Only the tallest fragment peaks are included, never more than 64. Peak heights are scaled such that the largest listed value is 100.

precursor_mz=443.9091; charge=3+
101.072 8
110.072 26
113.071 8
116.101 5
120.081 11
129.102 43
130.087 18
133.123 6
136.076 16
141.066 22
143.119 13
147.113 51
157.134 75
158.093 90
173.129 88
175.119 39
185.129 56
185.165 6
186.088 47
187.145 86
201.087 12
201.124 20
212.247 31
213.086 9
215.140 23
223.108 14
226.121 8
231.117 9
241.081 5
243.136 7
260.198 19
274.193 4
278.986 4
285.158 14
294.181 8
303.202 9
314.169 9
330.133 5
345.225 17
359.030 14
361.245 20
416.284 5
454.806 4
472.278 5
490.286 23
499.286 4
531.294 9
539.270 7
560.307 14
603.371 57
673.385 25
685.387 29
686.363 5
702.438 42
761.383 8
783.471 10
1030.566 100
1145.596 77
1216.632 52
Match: LADLRETGEGLR (confidence 99%)
Modified residues: none; Theoretical neutral mass: 1328.7048 Da; Precursor error: +0.5 ppm; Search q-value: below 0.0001; Source protein: Chromosome partition protein Smc (smc, P51834); Location: 714-725
Matched peaks: 175.119: y1, 345.225: y3, 531.294: y5, 761.383: y7, 1030.566: y9, 1145.596: y10, 1216.632: y11, 185.129: b2, 158.093: y1-NH3, 157.134: a2

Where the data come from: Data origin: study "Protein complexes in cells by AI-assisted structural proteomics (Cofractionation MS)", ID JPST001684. The origin of the sample is Bacillus subtilis subsp. subtilis str. 168. Conditions of this sample: strain: 168. The enzyme used for digestion was trypsin. The data come from Q Exactive.